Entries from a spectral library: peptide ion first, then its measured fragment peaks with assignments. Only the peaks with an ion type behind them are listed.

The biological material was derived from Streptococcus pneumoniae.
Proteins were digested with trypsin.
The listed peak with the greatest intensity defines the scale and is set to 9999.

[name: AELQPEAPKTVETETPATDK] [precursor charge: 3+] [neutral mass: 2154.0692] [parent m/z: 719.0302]
|| Mass || Relative || annotation ||
|| 173.09 || 1205 || a2 ||
|| 201.09 || 4851 || b2 ||
|| 226.15 || 952 || internal-PK ||
|| 227.10 || 944 || internal-PE ||
|| 242.15 || 1609 || internal-LQ ||
|| 314.17 || 1220 || b3 ||
|| 363.19 || 1043 || y3 ||
|| 531.28 || 2580 || y5 ||
|| 632.33 || 1069 || y6 ||
|| 708.86 || 2049 || y13 2+ ||
|| 857.43 || 8197 || y16 2+ ||
|| 857.93 || 9999 || y16 2+ isotope ||
|| 862.41 || 1675 || y8 ||
|| 912.95 || 2385 || y17-NH3 2+ ||
|| 991.46 || 1463 || y9 ||
|| 1191.57 || 2815 || y11 ||
|| 1416.72 || 1063 || y13 ||
Confidence: 99%

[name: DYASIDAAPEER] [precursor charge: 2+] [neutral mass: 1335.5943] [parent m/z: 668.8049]
|| Mass || Relative || annotation ||
|| 136.08 || 478 || immonium Y ||
|| 159.08 || 326 || internal-AS ||
|| 173.13 || 343 || internal-SI-CO ||
|| 175.12 || 532 || y1 ||
|| 201.12 || 148 || internal-SI ||
|| 229.12 || 138 || internal-ID ||
|| 235.11 || 123 || internal-YA ||
|| 251.10 || 5903 || a2 ||
|| 258.11 || 118 || internal-DAA ||
|| 279.10 || 4360 || b2 ||
|| 304.16 || 982 || y2 ||
|| 316.15 || 281 || internal-SID ||
|| 332.12 || 204 || b3-H2O ||
|| 350.14 || 1886 || b3 ||
|| 369.18 || 244 || internal-AAPE ||
|| 387.19 || 281 || internal-ASID ||
|| 419.16 || 2203 || b4-H2O ||
|| 433.21 || 106 || y3 ||
|| 437.17 || 842 || b4 ||
|| 512.25 || 111 || y4-H2O ||
|| 513.23 || 854 || y4-NH3 ||
|| 530.26 || 3632 || y4 ||
|| 532.24 || 307 || b5-H2O ||
|| 584.27 || 106 || y5-NH3 ||
|| 601.29 || 2447 || y5 ||
|| 672.33 || 4692 || y6 ||
|| 718.30 || 131 || b7-H2O ||
|| 769.35 || 177 || y7-H2O ||
|| 770.33 || 191 || y7-NH3 ||
|| 787.36 || 9999 || y7 ||
|| 900.44 || 3589 || y8 ||
|| 969.47 || 289 || y9-H2O ||
|| 987.47 || 6132 || y9 ||
|| 1040.50 || 309 || y10-H2O ||
|| 1058.51 || 3171 || y10 ||
Confidence: 99%

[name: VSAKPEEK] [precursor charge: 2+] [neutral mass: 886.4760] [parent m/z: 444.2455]
|| Mass || Relative || annotation ||
|| 129.10 || 5335 || y1-H2O ||
|| 159.11 || 2111 || a2 ||
|| 258.14 || 2147 || b3 ||
|| 276.16 || 1930 || y2 ||
|| 394.71 || 8153 || y7 2+ ||
|| 484.24 || 1716 || y4-H2O ||
|| 502.25 || 9999 || y4 ||
|| 612.34 || 2204 || b6 ||
|| 630.35 || 2446 || y5 ||
|| 701.38 || 4588 || y6 ||
|| 788.41 || 8252 || y7 ||
Confidence: 99%

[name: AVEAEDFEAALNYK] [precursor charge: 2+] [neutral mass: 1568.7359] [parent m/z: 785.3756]
|| Mass || Relative || annotation ||
|| 143.12 || 7118 || a2 ||
|| 171.11 || 9999 || b2 ||
|| 300.16 || 3237 || b3 ||
|| 608.34 || 3773 || y5 ||
|| 808.42 || 3867 || y7 ||
|| 955.49 || 5467 || y8 ||
|| 1070.52 || 6527 || y9 ||
|| 1199.56 || 4355 || y10 ||
|| 1270.60 || 3803 || y11 ||
|| 1399.64 || 5070 || y12 ||
Confidence: 99%